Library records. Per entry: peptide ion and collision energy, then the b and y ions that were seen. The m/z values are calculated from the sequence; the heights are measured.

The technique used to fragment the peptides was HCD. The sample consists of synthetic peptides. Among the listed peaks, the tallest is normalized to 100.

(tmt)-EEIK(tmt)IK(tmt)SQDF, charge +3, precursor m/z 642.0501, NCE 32
```
166.086=10 "y1"
359.213=50 "b1"
479.802=50 "b4(2+)"
488.255=80 "b2"
536.344=40 "b5(2+)"
601.339=30 "b3"
662.405=50 "y7(2+)"
714.973=20 "b6(2+)"
718.948=100 "y8(2+)"
758.489=10 "b7(2+)"
783.469=80 "y9(2+)"
853.462=60 "y5"
958.597=10 "b4"
966.546=30 "y6"
```

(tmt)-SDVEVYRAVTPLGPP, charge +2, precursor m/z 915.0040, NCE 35
```
116.071=20 "y1"
213.123=100 "y2"
270.145=28 "y3"
317.202=14 "b1"
432.229=62 "b2"
480.282=25 "y5"
531.298=14 "b3"
539.790=9 "b7(2+)"
581.329=11 "y6"
660.340=25 "b4"
675.367=14 "b10(2+)"
723.893=15 "b11(2+)"
759.409=19 "b5"
780.435=28 "b12(2+)"
808.946=37 "b13(2+)"
857.472=14 "b14(2+)"
922.472=10 "b6"
1070.599=8 "y10"
1169.668=10 "y11"
1248.679=8 "b9"
1298.710=9 "y12"
1349.726=12 "b10"
1397.779=25 "y13"
1512.806=9 "y14"
1616.885=19 "b13"
```

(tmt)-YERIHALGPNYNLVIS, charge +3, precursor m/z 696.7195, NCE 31
```
219.134=17 "y2"
464.764=1 "b5(2+)"
500.282=4 "b6(2+)"
556.824=5 "b7(2+)"
585.335=7 "b8(2+)"
678.377=2 "b3"
690.883=37 "b10(2+)"
772.415=28 "b11(2+)"
829.436=100 "b12(2+)"
885.978=62 "b13(2+)"
935.512=32 "b14(2+)"
1112.641=1 "b7"
```

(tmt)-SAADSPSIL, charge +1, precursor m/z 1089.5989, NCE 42
```
245.186=2 "y2"
317.202=55 "b1"
388.239=46 "b2"
429.271=1 "y4"
459.276=25 "b3"
574.303=100 "b4"
631.330=1 "y6"
661.335=13 "b5"
758.388=3 "b6"
845.420=3 "b7"
```

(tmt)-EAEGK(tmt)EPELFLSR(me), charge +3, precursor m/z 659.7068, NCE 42
```
189.135=100 "y1"
276.167=11 "y2"
359.213=51 "b1"
389.251=7 "y3"
430.250=20 "b2"
487.290=13 "b5(2+)"
536.319=8 "y4"
551.811=33 "b6(2+)"
559.292=22 "b3"
600.337=6 "b7(2+)"
616.314=7 "b4"
649.403=15 "y5"
664.859=46 "b8(2+)"
681.403=2 "y9(2+)"
709.914=5 "y10(2+)"
721.401=20 "b9(2+)"
774.435=2 "y11(2+)"
778.446=3 "y6"
794.935=8 "b10(2+)"
809.954=4 "y12(2+)"
875.499=31 "y7"
973.572=1 "b5"
1004.541=5 "y8"
```

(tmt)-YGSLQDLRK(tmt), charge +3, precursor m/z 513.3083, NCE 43
```
266.692=3 "y2(2+)"
323.234=100 "y3(2+)"
376.276=32 "y1"
380.748=2 "y4(2+)"
393.234=10 "b1"
450.255=9 "b2"
501.319=2 "y6(2+)"
537.287=26 "b3"
573.346=4 "y8(2+)"
645.461=2 "y3"
650.371=8 "b4"
778.430=3 "b5"
893.457=15 "b6"
```

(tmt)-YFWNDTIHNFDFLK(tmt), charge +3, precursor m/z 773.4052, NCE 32
```
376.276=54 "y1"
393.234=13 "b1"
489.360=39 "y2"
540.302=21 "b2"
575.316=100 "y7(2+)"
631.858=10 "y8(2+)"
636.428=71 "y3"
653.825=67 "b8(2+)"
682.382=18 "y9(2+)"
710.846=73 "b9(2+)"
726.381=16 "b3"
739.896=2 "y10(2+)"
751.455=72 "y4"
784.380=27 "b10(2+)"
796.917=2 "y11(2+)"
840.424=11 "b4"
841.894=47 "b11(2+)"
889.957=5 "y12(2+)"
898.524=81 "y5"
915.428=13 "b12(2+)"
955.451=61 "b5"
963.491=9 "y13(2+)"
971.970=6 "b13(2+)"
1012.567=97 "y6"
1056.499=79 "b6"
1149.625=33 "y7"
1169.583=93 "b7"
1262.709=3 "y8"
1306.642=3 "b8"
```

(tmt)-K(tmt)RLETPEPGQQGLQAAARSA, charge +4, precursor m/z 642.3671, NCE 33
```
177.087=1 "y2"
238.135=1 "y5(2+)"
333.188=6 "y3"
337.683=3 "y7(2+)"
394.225=1 "y8(2+)"
404.225=16 "y4"
438.271=9 "b7(3+)"
470.622=9 "b8(3+)"
475.262=36 "y5"
486.765=2 "y10(2+)"
489.629=11 "b9(3+)"
493.332=4 "b4(2+)"
532.315=30 "b10(3+)"
543.855=4 "b5(2+)"
546.299=63 "y6"
575.002=29 "b11(3+)"
594.009=40 "b12(3+)"
627.831=5 "y13(2+)"
631.703=8 "b13(3+)"
656.903=100 "b7(2+)"
674.358=69 "y7"
698.069=3 "b15(3+)"
705.429=3 "b8(2+)"
733.940=36 "b9(2+)"
787.442=12 "y8"
797.460=5 "b18(3+)"
797.969=49 "b10(2+)"
844.464=33 "y9"
861.999=12 "b11(2+)"
890.510=40 "b12(2+)"
947.052=10 "b13(2+)"
972.522=10 "y10"
1157.602=1 "y12"
1312.799=1 "b7"
```

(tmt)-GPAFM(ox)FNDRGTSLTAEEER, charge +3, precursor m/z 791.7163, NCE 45
```
175.119=100 "y1"
287.192=40 "b1"
304.162=73 "y2"
384.244=6 "b2"
433.204=24 "y3"
455.282=54 "b3"
562.247=9 "y4"
602.350=54 "b4"
624.813=19 "y11(2+)"
633.284=14 "y5"
682.326=3 "y12(2+)"
734.332=21 "y6"
739.348=1 "y13(2+)"
749.385=5 "b5"
763.867=2 "b12(2+)"
812.882=4 "y14(2+)"
847.416=12 "y7"
934.448=25 "y8"
1035.495=11 "y9"
1092.517=27 "y10"
```

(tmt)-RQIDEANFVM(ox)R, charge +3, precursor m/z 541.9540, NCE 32
```
175.119=19 "y1"
193.639=3 "b1(2+)"
257.669=5 "b2(2+)"
314.211=3 "b3(2+)"
371.724=100 "b4(2+)"
386.271=3 "b1"
421.223=5 "y3"
436.245=20 "b5(2+)"
471.764=10 "b6(2+)"
528.785=63 "b7(2+)"
568.291=5 "y4"
602.320=61 "b8(2+)"
651.854=29 "b9(2+)"
682.334=8 "y5"
742.441=3 "b4"
753.371=7 "y6"
871.484=2 "b5"
882.414=12 "y7"
942.521=2 "b6"
997.441=2 "y8"
1056.564=8 "b7"
1203.632=3 "b8"
```

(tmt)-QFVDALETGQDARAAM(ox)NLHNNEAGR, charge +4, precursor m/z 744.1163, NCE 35
```
120.081=4 "imm. F"
175.119=8 "y1"
232.140=3 "y2"
303.178=16 "y3"
358.229=18 "b1"
399.186=26 "y7(2+)"
432.220=6 "y4"
455.728=5 "y8(2+)"
505.297=27 "b2"
512.750=2 "y9(2+)"
514.251=8 "y14(3+)"
546.263=20 "y5"
604.366=14 "b3"
614.287=2 "y17(3+)"
647.970=11 "y18(3+)"
657.304=1 "y12(2+)"
660.306=66 "y6"
690.984=3 "y19(3+)"
719.393=81 "b4"
735.355=5 "y13(2+)"
752.358=1 "y21(3+)"
770.874=11 "y14(2+)"
772.053=2 "b19(3+)"
790.430=100 "b5"
797.365=47 "y7"
810.067=1 "b20(3+)"
828.387=5 "y15(2+)"
830.928=3 "b13(2+)"
866.447=4 "b14(2+)"
891.096=3 "b22(3+)"
892.416=4 "y16(2+)"
901.965=9 "b15(2+)"
903.514=36 "b6"
910.449=5 "y8"
920.927=19 "y17(2+)"
971.451=26 "y18(2+)"
975.483=8 "b16(2+)"
1024.492=6 "y9"
1035.972=20 "y19(2+)"
1089.047=12 "b18(2+)"
1092.514=5 "y20(2+)"
1128.033=3 "y21(2+)"
1133.604=3 "b8"
1185.546=4 "y22(2+)"
1190.625=2 "b9"
1308.615=1 "y24(2+)"
1433.711=8 "b11"
```

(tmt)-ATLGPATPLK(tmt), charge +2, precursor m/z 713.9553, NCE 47
```
301.207=87 "b1"
376.276=72 "y1"
402.255=100 "b2"
489.360=13 "y2"
515.339=32 "b3"
572.361=49 "b4"
586.413=59 "y3"
669.413=6 "b5"
687.460=9 "y4"
740.450=14 "b6"
758.497=1 "y5"
841.498=5 "b7"
855.550=4 "y6"
912.572=3 "y7"
```

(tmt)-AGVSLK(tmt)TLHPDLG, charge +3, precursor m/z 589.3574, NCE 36
```
189.123=6 "y2"
301.207=3 "b1"
304.150=4 "y3"
326.177=20 "y6(2+)"
358.229=2 "b2"
401.203=41 "y4"
457.297=6 "b3"
507.839=20 "b6(2+)"
538.262=3 "y5"
558.363=50 "b7(2+)"
614.905=100 "b8(2+)"
683.435=70 "b9(2+)"
733.432=1 "y12(2+)"
1228.803=2 "b8"
```